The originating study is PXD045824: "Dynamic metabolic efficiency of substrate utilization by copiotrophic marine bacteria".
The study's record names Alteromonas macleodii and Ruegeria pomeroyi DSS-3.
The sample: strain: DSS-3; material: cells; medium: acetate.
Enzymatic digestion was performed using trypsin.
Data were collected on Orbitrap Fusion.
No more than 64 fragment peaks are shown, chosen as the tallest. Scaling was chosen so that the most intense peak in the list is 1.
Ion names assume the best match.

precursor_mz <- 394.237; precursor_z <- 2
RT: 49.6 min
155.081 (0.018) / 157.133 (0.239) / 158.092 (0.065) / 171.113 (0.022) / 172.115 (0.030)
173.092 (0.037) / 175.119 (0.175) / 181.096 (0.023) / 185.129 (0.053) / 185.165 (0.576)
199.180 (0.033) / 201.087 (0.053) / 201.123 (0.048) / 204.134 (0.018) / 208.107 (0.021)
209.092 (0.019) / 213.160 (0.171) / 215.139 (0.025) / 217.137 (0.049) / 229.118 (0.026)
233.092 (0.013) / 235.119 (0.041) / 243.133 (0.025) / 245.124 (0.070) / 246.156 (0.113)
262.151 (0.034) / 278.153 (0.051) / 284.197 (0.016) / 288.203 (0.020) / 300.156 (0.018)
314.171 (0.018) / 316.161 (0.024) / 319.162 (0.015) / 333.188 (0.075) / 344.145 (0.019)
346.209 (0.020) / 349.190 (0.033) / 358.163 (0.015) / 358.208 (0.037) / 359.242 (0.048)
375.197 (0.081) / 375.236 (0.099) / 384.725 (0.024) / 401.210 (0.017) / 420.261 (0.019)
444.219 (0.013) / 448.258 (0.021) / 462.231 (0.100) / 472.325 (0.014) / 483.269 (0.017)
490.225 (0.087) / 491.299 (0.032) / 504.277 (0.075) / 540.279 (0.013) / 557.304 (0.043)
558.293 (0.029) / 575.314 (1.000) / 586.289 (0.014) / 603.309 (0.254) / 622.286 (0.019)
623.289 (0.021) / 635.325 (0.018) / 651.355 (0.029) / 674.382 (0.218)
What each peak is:
  175.119 y1
  262.151 y2
  375.236 y3
  504.277 y4
  575.314 y5
  674.382 y6
  213.160 b2
  284.197 b3
  158.092 y1-NH3
  245.124 y2-NH3
  358.208 y3-NH3
  557.304 y5-H2O
  558.293 y5-NH3
  185.165 a2
  171.113 int. VA
  173.092 int. AE-CO
  201.087 int. AE
  201.123 int. LS
  215.139 int. EL-CO
  243.133 int. EL
  300.156 int. VAE
  314.171 int. AEL
Peptide call: IVAELSR (confidence 0.65) / LVIEASR (confidence 0.30)
More than one peptide fits the precursor and some of the fragments.